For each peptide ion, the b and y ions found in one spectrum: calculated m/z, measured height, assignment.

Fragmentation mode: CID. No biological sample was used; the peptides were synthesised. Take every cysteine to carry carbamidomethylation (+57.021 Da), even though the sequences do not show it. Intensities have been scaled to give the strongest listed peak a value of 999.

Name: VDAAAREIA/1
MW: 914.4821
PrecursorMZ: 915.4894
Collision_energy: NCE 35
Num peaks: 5
584.3151 60 b6
630.3569 40 y6
701.3940 999 y7
713.3577 60 b7
826.4418 90 b8

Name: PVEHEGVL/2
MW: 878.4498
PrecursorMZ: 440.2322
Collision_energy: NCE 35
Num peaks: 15
132.1019 73 y1
197.1284 73 b2
231.1703 37 y2
325.1506 280 b6^2
326.1711 37 b3
374.6848 999 b7^2
391.7058 12 y7^2
417.2344 207 y4
463.2299 110 b4
554.2933 24 y5
592.2725 73 b5
649.2940 158 b6
683.3359 183 y6
748.3624 585 b7
782.4043 61 y7

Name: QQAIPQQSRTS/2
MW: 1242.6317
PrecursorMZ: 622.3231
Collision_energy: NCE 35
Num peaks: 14
257.1244 20 b2
328.1616 30 b3
363.1987 10 y3
402.2039 130 y7^2
441.2456 100 b4
450.2307 30 y4
458.7460 20 y8^2
519.2780 20 b9^2
558.2938 10 y10^2
569.8018 40 b10^2
578.2892 30 y5
803.4006 999 y7
916.4847 40 y8
987.5218 60 y9

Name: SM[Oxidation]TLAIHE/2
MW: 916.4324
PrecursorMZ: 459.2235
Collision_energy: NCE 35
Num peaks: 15
148.0604 38 y1
235.0747 455 b2
285.1194 291 y2
336.1224 202 b3
342.1898 25 y6^2
385.6969 139 b7^2
398.2034 190 y3
415.7075 139 y7^2
449.2065 152 b4
469.2405 367 y4
520.2436 63 b5
582.3246 266 y5
633.3276 101 b6
683.3723 999 y6
770.3865 51 b7

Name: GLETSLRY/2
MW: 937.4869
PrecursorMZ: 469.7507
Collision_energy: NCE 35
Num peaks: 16
171.1128 370 b2
182.0812 470 y1
269.6528 10 y4^2
300.1554 220 b3
338.1823 320 y2
379.2138 350 b7^2
384.6980 460 y6^2
401.2031 240 b4
441.2400 50 y7^2
451.2664 799 y3
488.2351 180 b5
538.2984 519 y4
601.3192 100 b6
639.3461 939 y5
757.4203 999 b7
768.3887 679 y6

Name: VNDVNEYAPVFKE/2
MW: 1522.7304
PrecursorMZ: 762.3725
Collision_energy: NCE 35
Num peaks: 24
276.1554 130 y2
329.1456 120 b3
423.2238 160 y3
428.2140 90 b4
522.2922 30 y4
542.2569 60 b5
548.7691 10 y9^2
598.3033 20 y10^2
619.3450 999 y5
655.8168 70 y11^2
671.2995 110 b6
688.8459 70 b12^2
690.3821 410 y6
712.8383 110 y12^2
834.3629 130 b7
853.4454 340 y7
905.4000 350 b8
982.4880 190 y8
1002.4527 20 b9
1096.5310 460 y9
1101.5211 170 b10
1195.5994 70 y10
1248.5895 230 b11
1310.6263 130 y11

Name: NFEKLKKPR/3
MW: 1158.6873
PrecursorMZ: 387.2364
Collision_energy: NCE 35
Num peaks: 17
175.1190 50 y1
200.6370 50 y3^2
262.1186 70 b2
264.6844 60 y4^2
272.1717 230 y2
321.2265 80 y5^2
380.7213 20 b6^2
391.1612 10 b3
400.2667 120 y3
444.7687 50 b7^2
449.7953 709 y7^2
493.2951 20 b8^2
519.2562 50 b4
523.3295 999 y8^2
528.3616 350 y4
632.3402 10 b5
641.4457 40 y5

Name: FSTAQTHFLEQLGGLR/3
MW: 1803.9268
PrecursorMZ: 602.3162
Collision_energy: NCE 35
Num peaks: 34
235.1077 80 b2
258.1686 20 y5^2
288.2030 30 y2
322.1979 30 y6^2
345.2245 120 y3
386.7192 20 y7^2
387.1825 10 b7^2
402.2459 829 y4
407.1925 20 b4
443.2613 20 y8^2
460.7167 30 b8^2
515.3300 200 y5
516.7955 80 y9^2
517.2587 90 b9^2
535.2511 40 b5
581.7800 160 b10^2
585.3250 180 y10^2
636.2988 120 b6
643.3886 160 y6
645.8093 300 b11^2
699.8781 160 y12^2
702.3513 500 b12^2
730.8621 120 b13^2
735.3966 230 y13^2
759.3728 10 b14^2
772.4312 140 y7
773.3577 90 b7
785.9205 999 y14^2
815.9149 20 b15^2
829.4365 250 y15^2
885.5153 20 y8
1032.5836 20 y9
1033.5101 40 b9
1162.5527 20 b10

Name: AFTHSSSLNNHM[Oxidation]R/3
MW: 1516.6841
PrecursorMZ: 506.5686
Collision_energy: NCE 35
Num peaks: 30
175.1190 79 y1
219.1128 158 b2
230.1103 79 y3^2
287.1317 79 y4^2
320.1605 131 b3
322.1544 131 y2
344.1532 131 y5^2
359.6614 53 b7^2
400.6952 447 y6^2
416.2034 105 b8^2
444.2112 131 y7^2
457.2194 237 b4
459.2133 210 y3
473.2249 184 b9^2
487.7273 999 y8^2
530.2463 79 b10^2
531.2433 657 y9^2
544.2514 105 b5
573.2562 184 y4
598.7758 131 b11^2
599.7727 736 y10^2
631.2834 79 b6
650.2966 605 y11^2
672.2935 131 b12^2
687.2991 131 y5
718.3155 53 b7
723.8307 53 y12^2
831.3995 79 b8
945.4424 26 b9
1061.4792 26 y9

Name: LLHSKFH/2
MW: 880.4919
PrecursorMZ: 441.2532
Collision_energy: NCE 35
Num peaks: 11
156.0768 50 y1
227.1754 30 b2
303.1452 30 y2
328.1692 999 y5^2
364.2343 140 b3
384.7112 120 y6^2
431.2401 30 y3
518.2722 180 y4
579.3613 20 b5
655.3311 180 y5
726.4297 50 b6

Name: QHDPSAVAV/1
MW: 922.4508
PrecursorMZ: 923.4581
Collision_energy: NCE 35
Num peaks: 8
381.1517 109 b3
543.3137 803 y6
565.2365 43 b5
636.2736 130 b6
658.3406 152 y7
735.3420 999 b7
795.3995 87 y8
806.3792 760 b8

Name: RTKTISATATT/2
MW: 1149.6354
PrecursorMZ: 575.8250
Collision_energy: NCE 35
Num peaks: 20
221.1132 147 y2
258.1561 59 b2
379.7296 59 b7^2
386.2510 176 b3
393.1980 88 y4
430.2534 176 b8^2
464.2351 88 y5
465.7720 646 b9^2
487.2987 118 b4
497.7744 118 y10^2
516.2958 999 b10^2
551.2672 88 y6
600.3828 353 b5
664.3512 59 y7
687.4148 176 b6
758.4519 558 b7
765.3989 59 y8
859.4996 382 b8
930.5367 646 b9
994.5415 29 y10